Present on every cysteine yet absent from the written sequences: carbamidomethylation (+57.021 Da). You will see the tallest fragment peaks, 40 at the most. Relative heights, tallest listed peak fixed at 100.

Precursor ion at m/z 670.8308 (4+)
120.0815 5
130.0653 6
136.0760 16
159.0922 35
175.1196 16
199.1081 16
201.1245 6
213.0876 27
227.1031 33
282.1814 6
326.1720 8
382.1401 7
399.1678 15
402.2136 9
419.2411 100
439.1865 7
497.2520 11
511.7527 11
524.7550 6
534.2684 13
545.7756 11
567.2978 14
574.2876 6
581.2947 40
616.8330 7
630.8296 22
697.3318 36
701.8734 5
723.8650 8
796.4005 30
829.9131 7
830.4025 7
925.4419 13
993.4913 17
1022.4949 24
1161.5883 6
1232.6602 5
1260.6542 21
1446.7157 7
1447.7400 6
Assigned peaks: imm. F at 120.0815; imm. Y at 136.0760; imm. W at 159.0922; y1+ at 175.1196; int(PE-CO) at 199.1081; b2+ at 201.1245; int(PD) at 213.0876; int(PE) at 227.1031; b3-H2O+ at 282.1814; int(PEV) at 326.1720; int(WPD) at 399.1678; y3-NH3+ at 402.2136; y3+ at 419.2411; int(PDPE) at 439.1865; b9++ at 497.2520; y8++ at 511.7527; y4+ at 534.2684; b10++ at 545.7756; b11++ at 581.2947; b12++ at 630.8296; y5+ at 697.3318; b13++ at 723.8650; y6+ at 796.4005; b15++ at 829.9131; y7+ at 925.4419; b9+ at 993.4913; y8+ at 1022.4949; b11+ at 1161.5883; a12+ at 1232.6602; b12+ at 1260.6542
Peptide call: ISVFGTHHNPAVWPDPEVYDPFR 0.99
Mods: none | Elemental formula: C126H174N32O34 | Theoretical neutral mass: 2679.2870 Da | Precursor error: +2.6 ppm | Bond coverage: 13 of 22 | Precursor neutral mass: 2679.294 Da

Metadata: The sample was sourced from Homo sapiens. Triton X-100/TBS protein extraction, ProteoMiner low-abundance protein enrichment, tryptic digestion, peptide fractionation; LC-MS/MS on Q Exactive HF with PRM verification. Experimental condition: material: liver tissue; method: LC-MS/MS, Q Exactive HF. Fragmentation | HCD.